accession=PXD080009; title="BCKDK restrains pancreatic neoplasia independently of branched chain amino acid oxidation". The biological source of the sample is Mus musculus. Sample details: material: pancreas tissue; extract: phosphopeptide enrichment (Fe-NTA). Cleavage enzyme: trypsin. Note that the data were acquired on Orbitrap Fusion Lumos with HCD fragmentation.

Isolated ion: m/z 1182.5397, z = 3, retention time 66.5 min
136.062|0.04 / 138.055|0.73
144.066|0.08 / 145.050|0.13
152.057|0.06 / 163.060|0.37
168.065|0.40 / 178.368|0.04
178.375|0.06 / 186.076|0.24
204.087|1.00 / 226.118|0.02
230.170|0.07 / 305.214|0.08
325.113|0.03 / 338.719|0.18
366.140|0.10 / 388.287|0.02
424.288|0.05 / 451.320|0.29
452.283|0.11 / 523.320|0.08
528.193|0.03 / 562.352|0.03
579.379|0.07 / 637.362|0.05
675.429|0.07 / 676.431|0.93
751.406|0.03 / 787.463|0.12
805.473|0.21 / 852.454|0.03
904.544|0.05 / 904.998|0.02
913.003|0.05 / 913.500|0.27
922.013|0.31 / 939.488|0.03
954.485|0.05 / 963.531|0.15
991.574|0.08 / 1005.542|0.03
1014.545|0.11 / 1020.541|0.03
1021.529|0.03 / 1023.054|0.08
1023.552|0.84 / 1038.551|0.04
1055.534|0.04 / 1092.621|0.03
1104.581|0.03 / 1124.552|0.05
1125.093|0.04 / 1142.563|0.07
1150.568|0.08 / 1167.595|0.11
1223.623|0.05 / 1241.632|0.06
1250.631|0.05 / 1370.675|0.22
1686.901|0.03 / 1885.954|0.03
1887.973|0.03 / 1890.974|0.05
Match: [+304.2071]-FANNTSVEPQK[+304.2071] + an N-glycan of composition HexNAc2Hex8 (+1702.581 Da) (site open)
Probability correct: 90%
Not ruled out: -
Measured neutral mass: 3544.597 Da
Matched peaks:
* 204.09 = oxonium HexNAc
* 676.43 = y3
* 1023.55 = Y1^2
* 138.06 = oxonium HexNAc fragment
* 168.07 = oxonium HexNAc-2H2O
* 922.01 = Y0^2
* 451.32 = y1
* 186.08 = oxonium HexNAc-H2O
* 805.47 = y4
* 338.72 = y3^2
* 787.46 = y4-18
* 452.28 = b1
* 1167.60 = b8
* 366.14 = oxonium HexHexNAc
* 1150.57 = b8-17
* 991.57 = y6
* 305.21 = intact tag
* 144.07 = oxonium HexNAc fragment
* 523.32 = b2
* 579.38 = y2
* 424.29 = a1
* 637.36 = b3
* 904.54 = y5
* 1038.55 = b7
* 1125.09 = Y2^2
* 1021.53 = b7-17
* 751.41 = b4
* 1092.62 = y7
* 528.19 = oxonium Hex2HexNAc
* 562.35 = y2-17
* 852.45 = b5
* 1020.54 = b7-18
* 939.49 = b6
* 226.12 = internal PQ